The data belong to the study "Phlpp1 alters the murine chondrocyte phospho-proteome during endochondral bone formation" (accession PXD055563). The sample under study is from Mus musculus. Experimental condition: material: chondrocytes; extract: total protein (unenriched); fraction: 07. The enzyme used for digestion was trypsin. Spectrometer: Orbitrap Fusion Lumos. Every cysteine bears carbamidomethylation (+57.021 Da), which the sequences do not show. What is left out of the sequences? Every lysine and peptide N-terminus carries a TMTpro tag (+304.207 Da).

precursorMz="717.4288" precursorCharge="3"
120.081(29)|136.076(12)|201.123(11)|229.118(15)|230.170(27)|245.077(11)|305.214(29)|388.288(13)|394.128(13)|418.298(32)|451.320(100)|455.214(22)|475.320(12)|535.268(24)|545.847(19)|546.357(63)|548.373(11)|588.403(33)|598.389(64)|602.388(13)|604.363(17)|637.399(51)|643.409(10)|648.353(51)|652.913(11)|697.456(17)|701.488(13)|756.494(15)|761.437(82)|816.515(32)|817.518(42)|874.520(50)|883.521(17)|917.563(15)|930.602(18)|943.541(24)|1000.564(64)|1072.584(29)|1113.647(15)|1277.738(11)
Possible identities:
1. IQPLEDIISTVWK - 0.99
Modified residues: only the fixed ones
Molecular formula: C88[13C]14H166N18[15N]4O27
Share of listed intensity explained: 35%
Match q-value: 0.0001
Organism: Mus musculus
Observed mass: 2149.265 Da
Interpreted peaks: 305.214 whole tag | 418.298 b1 | 451.320 y1 | 455.214 int PLED | 546.357 b2 | 637.399 y2 | 643.409 b3 | 756.494 b4 | 1000.564 b6 | 1113.647 b7